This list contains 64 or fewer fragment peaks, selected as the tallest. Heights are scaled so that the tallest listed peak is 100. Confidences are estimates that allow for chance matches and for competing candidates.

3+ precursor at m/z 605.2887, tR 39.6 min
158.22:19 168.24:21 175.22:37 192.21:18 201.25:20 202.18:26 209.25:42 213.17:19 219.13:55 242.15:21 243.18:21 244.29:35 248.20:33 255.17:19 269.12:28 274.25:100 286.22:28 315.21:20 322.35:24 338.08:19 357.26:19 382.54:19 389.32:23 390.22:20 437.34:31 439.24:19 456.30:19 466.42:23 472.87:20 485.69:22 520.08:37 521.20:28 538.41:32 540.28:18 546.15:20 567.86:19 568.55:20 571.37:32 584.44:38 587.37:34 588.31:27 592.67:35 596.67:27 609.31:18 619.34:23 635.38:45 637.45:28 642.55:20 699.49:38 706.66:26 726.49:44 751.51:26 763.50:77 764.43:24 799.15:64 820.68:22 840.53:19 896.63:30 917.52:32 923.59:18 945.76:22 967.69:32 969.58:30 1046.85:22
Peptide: AHLESVNN[Deamidated]GQGAM[Oxidation]VDVR
Confidence: 90%
Precursor mass error: +1.0 ppm; Explained intensity: 30%; Bonds covered: 11 of 16; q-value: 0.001; Precursor neutral mass: 1812.844 Da; Residues whose order the peaks leave open: A1-H2, E4-S5, N8-G9, G11-A12, M13-V14
Annotation:
158.22 19 y1-NH3
168.24 21 unassigned
175.22 37 y1
192.21 18 unassigned
201.25 20 unassigned
202.18 26 unassigned
209.25 42 b2
213.17 19 unassigned
219.13 55 unassigned
242.15 21 unassigned
243.18 21 unassigned
244.29 35 unassigned
248.20 33 unassigned
255.17 19 unassigned
269.12 28 unassigned
274.25 100 y2
286.22 28 unassigned
315.21 20 unassigned
322.35 24 b3
338.08 19 unassigned
357.26 19 unassigned
382.54 19 y7^2
389.32 23 y3
390.22 20 unassigned
437.34 31 unassigned
439.24 19 unassigned
456.30 19 unassigned
466.42 23 unassigned
472.87 20 unassigned
485.69 22 unassigned
520.08 37 unassigned
521.20 28 unassigned
538.41 32 b5
540.28 18 unassigned
546.15 20 unassigned
567.86 19 unassigned
568.55 20 unassigned
571.37 32 unassigned
584.44 38 unassigned
587.37 34 unassigned
588.31 27 unassigned
592.67 35 unassigned
596.67 27 unassigned
609.31 18 unassigned
619.34 23 b6-H2O
635.38 45 y5
637.45 28 b6
642.55 20 unassigned
699.49 38 unassigned
706.66 26 unassigned
726.49 44 unassigned
751.51 26 b7
763.50 77 y7
764.43 24 y7 M+1
799.15 64 unassigned
820.68 22 b16^2
840.53 19 unassigned
896.63 30 unassigned
917.52 32 unassigned
923.59 18 b9
945.76 22 unassigned
967.69 32 unassigned
969.58 30 unassigned
1046.85 22 unassigned

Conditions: The peptides come from proteins digested with trypsin. Fragmentation | HCD. The fragment scans are low resolution (about ±0.5 m/z).